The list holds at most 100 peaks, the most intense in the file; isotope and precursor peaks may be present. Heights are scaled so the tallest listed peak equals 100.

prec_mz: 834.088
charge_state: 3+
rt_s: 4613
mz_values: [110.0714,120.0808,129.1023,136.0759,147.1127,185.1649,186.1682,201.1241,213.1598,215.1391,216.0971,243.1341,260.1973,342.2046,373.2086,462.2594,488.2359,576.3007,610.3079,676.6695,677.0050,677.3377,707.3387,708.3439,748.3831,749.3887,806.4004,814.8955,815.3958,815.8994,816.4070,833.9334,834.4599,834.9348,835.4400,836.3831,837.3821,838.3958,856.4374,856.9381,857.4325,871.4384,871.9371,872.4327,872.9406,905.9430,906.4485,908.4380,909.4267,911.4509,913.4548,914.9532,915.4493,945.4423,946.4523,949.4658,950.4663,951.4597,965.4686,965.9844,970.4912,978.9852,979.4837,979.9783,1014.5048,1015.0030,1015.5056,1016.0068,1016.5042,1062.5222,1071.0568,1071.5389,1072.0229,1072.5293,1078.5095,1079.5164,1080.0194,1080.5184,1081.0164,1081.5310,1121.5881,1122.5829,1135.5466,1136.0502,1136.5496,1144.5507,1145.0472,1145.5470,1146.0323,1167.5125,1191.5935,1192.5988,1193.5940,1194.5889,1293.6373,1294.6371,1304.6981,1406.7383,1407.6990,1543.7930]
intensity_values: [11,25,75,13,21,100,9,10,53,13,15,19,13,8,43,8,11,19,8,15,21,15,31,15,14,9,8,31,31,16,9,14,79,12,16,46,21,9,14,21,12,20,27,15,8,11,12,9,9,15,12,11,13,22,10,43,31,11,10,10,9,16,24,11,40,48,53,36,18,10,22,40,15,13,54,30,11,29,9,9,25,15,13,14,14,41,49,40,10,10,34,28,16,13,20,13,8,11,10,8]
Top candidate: LVEEGFNPAHIGDPLYFLDPEK, probability 99%
Cleavages seen: 12 of 21
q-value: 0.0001
Precursor neutral mass: 2499.242 Da
Stretches of unproven order: L1-V2, E4-F6, P8-A9, H10-I11, G12-D13, P14-L15, F17-L18, P20-E21
Ion assignments: immonium H (110.0714); immonium F (120.0808); y1-H2O (129.1023); immonium Y (136.0759); y1 (147.1127); a2 (185.1649); a2 13C (186.1682); b2 (213.1598); b3 (342.2046); y3 (373.2086); y4 (488.2359); y6 (748.3831); internal-PLYFLD (749.3887); y15 2+ (856.4374); y15 2+ 13C (856.9381); y15 2+ 13C2 (857.4325); y7 (911.4509); y16 2+ (913.4548); y9 (1121.5881); y9 13C (1122.5829); y20-H2O 2+ (1135.5466); y20-H2O 2+ 13C (1136.0502); y20-H2O 2+ 13C2 (1136.5496); y20 2+ (1144.5507); y20 2+ 13C (1145.0472); y20 2+ 13C2 (1145.5470); y11 (1293.6373); y11 13C (1294.6371); y13 (1543.7930)

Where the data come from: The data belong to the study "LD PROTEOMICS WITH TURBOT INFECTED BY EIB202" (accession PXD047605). The sample was prepared from Scophthalmus maximus. Sample details: material: liver lipid droplets; time: 48 hours post-injection; treatment: PBS injection (control). Digestion of the proteins employed trypsin. Acquisition: HCD on Q Exactive HF.